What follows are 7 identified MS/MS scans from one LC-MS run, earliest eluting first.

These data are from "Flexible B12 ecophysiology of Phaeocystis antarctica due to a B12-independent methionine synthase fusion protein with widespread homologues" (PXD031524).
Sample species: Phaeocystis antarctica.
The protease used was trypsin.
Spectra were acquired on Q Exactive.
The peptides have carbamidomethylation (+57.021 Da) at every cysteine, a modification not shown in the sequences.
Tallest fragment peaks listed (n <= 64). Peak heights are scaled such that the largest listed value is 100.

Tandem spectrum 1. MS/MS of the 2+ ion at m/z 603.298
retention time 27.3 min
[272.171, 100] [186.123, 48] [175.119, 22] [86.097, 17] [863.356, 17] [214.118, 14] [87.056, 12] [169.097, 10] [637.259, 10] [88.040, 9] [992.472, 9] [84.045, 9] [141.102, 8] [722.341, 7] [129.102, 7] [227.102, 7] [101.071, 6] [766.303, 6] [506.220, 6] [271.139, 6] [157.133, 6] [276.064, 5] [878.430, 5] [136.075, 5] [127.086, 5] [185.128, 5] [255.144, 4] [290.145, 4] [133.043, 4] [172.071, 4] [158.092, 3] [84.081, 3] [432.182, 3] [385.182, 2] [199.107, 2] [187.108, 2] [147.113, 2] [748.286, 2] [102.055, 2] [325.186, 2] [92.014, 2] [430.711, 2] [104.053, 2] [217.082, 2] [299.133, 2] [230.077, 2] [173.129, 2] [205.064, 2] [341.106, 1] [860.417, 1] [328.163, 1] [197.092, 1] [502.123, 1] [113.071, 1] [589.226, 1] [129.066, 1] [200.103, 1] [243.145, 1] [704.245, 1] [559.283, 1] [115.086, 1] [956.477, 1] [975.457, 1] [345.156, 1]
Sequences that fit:
1. NVNGVYTADPR, probability 99%
Calculated monoisotopic mass: 1204.5836 Da | Observed mass: 1204.581 Da
Ions assigned:
m/z 87.056: a_1+
m/z 88.040: imm. D
m/z 136.075: imm. Y
m/z 158.092: y_1-NH3+
m/z 172.071: NG internal
m/z 175.119: y_1+
m/z 186.123: a_2+
m/z 197.092: b_2-NH3+
m/z 214.118: b_2+
m/z 255.144: y_2-NH3+
m/z 271.139: y_5-H2O++
m/z 272.171: y_2+
m/z 328.163: b_3+
m/z 385.182: b_4+
m/z 430.711: y_8-H2O++
m/z 559.283: y_5+
m/z 722.341: y_6+
m/z 860.417: y_8-H2O+
m/z 878.430: y_8+
m/z 975.457: y_9-NH3+
m/z 992.472: y_9+

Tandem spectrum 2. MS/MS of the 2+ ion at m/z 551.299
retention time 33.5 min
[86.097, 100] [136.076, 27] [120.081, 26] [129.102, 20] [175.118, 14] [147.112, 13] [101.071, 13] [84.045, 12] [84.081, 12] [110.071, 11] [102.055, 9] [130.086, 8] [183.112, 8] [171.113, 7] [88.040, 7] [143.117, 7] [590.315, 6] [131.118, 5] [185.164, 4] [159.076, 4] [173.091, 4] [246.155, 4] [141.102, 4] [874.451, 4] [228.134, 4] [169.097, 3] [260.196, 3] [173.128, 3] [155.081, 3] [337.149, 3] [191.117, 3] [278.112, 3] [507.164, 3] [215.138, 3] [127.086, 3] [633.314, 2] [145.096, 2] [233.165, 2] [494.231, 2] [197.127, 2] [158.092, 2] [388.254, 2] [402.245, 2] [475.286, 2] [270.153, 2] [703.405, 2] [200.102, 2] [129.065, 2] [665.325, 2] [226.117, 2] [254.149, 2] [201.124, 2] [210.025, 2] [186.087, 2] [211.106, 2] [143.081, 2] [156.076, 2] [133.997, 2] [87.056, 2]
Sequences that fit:
1. LNGNLDSGALK, probability 99%
Calculated monoisotopic mass: 1100.5826 Da | Protein match: proton-translocating NAD(P)(+) transhydrogenase (PANT1444_LOCUS2864, A0A7S0E390) | Observed mass: 1100.583 Da
Ions assigned:
m/z 84.081: imm. K-NH3
m/z 86.097: imm. L/I
m/z 87.056: imm. N
m/z 88.040: imm. D
m/z 129.102: y_1-H2O+
m/z 130.086: y_1-NH3+
m/z 147.112: y_1+
m/z 211.106: b_2-NH3+
m/z 228.134: b_2+
m/z 260.196: y_2+
m/z 388.254: y_4+
m/z 475.286: y_5+
m/z 590.315: y_6+

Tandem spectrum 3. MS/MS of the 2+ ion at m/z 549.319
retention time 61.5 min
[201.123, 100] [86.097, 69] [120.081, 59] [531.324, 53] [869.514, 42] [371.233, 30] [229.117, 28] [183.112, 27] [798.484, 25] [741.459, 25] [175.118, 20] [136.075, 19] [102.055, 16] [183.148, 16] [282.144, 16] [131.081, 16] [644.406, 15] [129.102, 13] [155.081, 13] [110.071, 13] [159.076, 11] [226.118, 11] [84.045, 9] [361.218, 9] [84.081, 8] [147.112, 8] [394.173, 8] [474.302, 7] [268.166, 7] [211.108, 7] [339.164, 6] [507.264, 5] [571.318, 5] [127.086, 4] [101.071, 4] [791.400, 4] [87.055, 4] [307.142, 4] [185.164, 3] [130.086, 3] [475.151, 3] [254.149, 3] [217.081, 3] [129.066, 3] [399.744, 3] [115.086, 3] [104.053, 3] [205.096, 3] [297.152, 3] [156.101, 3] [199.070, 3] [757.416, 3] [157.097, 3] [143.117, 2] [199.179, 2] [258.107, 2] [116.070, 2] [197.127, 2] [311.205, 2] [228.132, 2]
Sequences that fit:
1. EVAGPLGLSVR, probability 99%
Calculated monoisotopic mass: 1096.6241 Da | Observed mass: 1096.623 Da
Ions assigned:
m/z 84.045: imm. E-H2O
m/z 86.097: imm. L/I
m/z 101.071: AG-CO internal
m/z 102.055: a_1+
m/z 127.086: GP-CO internal
m/z 129.066: AG internal
m/z 155.081: GP internal
m/z 175.118: y_1+
m/z 201.123: a_2+
m/z 211.108: b_2-H2O+
m/z 226.118: AGP internal
m/z 228.132: VAG internal
m/z 229.117: b_2+
m/z 268.166: GPL internal
m/z 282.144: b_3-H2O+
m/z 339.164: b_4-H2O+
m/z 361.218: y_3+
m/z 371.233: y_7++
m/z 399.744: y_8++
m/z 474.302: y_4+
m/z 531.324: y_5+
m/z 644.406: y_6+
m/z 741.459: y_7+
m/z 798.484: y_8+
m/z 869.514: y_9+

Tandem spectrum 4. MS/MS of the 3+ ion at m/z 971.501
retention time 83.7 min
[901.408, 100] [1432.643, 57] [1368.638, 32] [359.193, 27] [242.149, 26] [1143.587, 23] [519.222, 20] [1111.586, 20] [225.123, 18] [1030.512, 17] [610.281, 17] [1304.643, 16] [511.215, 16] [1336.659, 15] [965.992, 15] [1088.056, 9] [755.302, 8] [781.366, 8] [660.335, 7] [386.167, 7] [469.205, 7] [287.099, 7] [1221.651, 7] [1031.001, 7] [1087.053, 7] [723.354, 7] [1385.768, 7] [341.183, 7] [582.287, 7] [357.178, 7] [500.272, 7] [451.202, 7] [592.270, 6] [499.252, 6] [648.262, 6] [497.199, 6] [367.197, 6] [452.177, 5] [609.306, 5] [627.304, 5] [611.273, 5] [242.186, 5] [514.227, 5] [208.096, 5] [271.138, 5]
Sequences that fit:
1. LQDNGVLLEGSLLKPSM[+15.9949]TVPGVECPDK, probability 90%
Calculated monoisotopic mass: 2911.4671 Da | Protein match: Fructose-bisphosphate aldolase (PANT1444_LOCUS15377, A0A7S0EZV7) | Observed mass: 2911.481 Da
Ions assigned:
m/z 225.123: b_2-NH3+
m/z 242.149: b_2+
m/z 242.186: LK internal
m/z 271.138: NGV internal
m/z 287.099: DNG internal
m/z 341.183: y_3-H2O+
m/z 357.178: b_3+
m/z 359.193: y_3+
m/z 386.167: DNGV internal
m/z 451.202: y_8++
m/z 511.215: b_5-NH3+
m/z 519.222: y_4+
m/z 609.306: b_6-H2O+
m/z 610.281: b_6-NH3+
m/z 627.304: b_6+
m/z 648.262: y_5+
m/z 723.354: b_7-NH3+
m/z 901.408: y_8+
m/z 965.992: y_18++
m/z 1030.512: y_19++
m/z 1087.053: y_20++
m/z 1111.586: y_21-CH4SO++
m/z 1143.587: y_21++
m/z 1221.651: y_23++
m/z 1368.638: y_13-CH4SO+
m/z 1432.643: y_13+

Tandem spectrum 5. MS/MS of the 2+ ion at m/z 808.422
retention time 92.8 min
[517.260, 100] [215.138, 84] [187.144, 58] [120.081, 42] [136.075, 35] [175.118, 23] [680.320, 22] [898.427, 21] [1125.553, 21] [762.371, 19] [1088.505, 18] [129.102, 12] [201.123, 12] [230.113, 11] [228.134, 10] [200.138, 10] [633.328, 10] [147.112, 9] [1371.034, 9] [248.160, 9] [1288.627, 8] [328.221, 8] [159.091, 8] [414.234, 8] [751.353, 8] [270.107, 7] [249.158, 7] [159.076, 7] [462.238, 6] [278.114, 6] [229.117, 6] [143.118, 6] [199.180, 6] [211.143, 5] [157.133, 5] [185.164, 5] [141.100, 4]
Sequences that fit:
1. TLLYGGIFAYPGDTK, probability 99%
Calculated monoisotopic mass: 1614.8294 Da | Protein match: fructose-bisphosphatase (PANT1444_LOCUS13272, A0A7S0EVS8) | Observed mass: 1614.829 Da
Ions assigned:
m/z 120.081: imm. F
m/z 129.102: y_1-H2O+
m/z 136.075: imm. Y
m/z 147.112: y_1+
m/z 187.144: a_2+
m/z 215.138: b_2+
m/z 228.134: GGI internal
m/z 248.160: y_2+
m/z 270.107: PGD internal
m/z 278.114: YGG internal
m/z 328.221: b_3+
m/z 517.260: y_5+
m/z 680.320: y_6+
m/z 751.353: y_7+
m/z 898.427: y_8+
m/z 1125.553: y_11+
m/z 1288.627: y_12+

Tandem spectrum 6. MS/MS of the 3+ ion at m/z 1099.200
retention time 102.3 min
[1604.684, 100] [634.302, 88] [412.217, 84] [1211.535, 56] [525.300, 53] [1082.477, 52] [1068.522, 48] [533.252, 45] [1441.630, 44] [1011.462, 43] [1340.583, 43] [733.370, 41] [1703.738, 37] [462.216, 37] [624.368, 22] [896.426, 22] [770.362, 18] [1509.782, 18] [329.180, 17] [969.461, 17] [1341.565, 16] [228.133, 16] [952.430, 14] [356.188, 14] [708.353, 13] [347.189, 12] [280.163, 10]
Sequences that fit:
1. ANADELGVQAVPSLNLVYTEEADYVTADEAK, probability 99%
Calculated monoisotopic mass: 3294.5780 Da | Protein match: Sulphate adenylyltransferase catalytic domain-containing protein (PANT1444_LOCUS11597, A0A7S0EPR6) | Observed mass: 3294.578 Da
Ions assigned:
m/z 228.133: VQ internal
m/z 329.180: y_3-H2O+
m/z 347.189: y_3+
m/z 356.188: GVQA internal
m/z 412.217: PSLN internal
m/z 462.216: y_4+
m/z 525.300: PSLNL internal
m/z 533.252: y_5+
m/z 624.368: PSLNLV internal
m/z 634.302: y_6+
m/z 733.370: y_7+
m/z 770.362: b_8+
m/z 896.426: y_8+
m/z 952.430: b_10-NH3+
m/z 969.461: b_10+
m/z 1011.462: y_9+
m/z 1068.522: b_11+
m/z 1082.477: y_10+
m/z 1211.535: y_11+
m/z 1340.583: y_12+
m/z 1441.630: y_13+
m/z 1604.684: y_14+
m/z 1703.738: y_15+

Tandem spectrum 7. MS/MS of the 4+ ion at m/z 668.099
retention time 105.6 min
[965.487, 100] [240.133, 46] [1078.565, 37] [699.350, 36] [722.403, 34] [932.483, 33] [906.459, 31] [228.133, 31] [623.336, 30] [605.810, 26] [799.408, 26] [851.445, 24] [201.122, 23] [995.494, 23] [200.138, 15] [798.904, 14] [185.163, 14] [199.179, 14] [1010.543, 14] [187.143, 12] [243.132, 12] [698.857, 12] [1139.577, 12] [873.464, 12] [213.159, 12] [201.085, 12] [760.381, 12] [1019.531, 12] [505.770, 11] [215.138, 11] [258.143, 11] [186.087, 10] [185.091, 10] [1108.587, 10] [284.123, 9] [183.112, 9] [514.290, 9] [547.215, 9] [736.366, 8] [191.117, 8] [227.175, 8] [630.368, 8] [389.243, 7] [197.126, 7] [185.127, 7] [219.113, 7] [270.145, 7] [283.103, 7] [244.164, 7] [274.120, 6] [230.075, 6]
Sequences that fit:
1. ETNYGLKPAVTVWAEHLNDEVKR, probability 90%
Calculated monoisotopic mass: 2668.3609 Da | Protein match: Ribosomal protein L3 (PANT1444_LOCUS20510, A0A7S0NGC1) | Observed mass: 2668.367 Da
Ions assigned:
m/z 505.770: y_8++
m/z 514.290: y_4-NH3+
m/z 547.215: b_5-H2O+
m/z 605.810: y_10++
m/z 698.857: y_11++
m/z 760.381: y_6+
m/z 798.904: y_13++
m/z 799.408: y_13++ iso1
m/z 873.464: y_7+
m/z 932.483: y_16++
m/z 1010.543: y_8+
m/z 1139.577: y_9+
Likely interfering peptide: GSLINEVFSELK (2+, m/z 668.36): b_3+ 258.143, y_5+ 623.336, y_6+ 722.403, y_7+ 851.445, y_8+ 965.487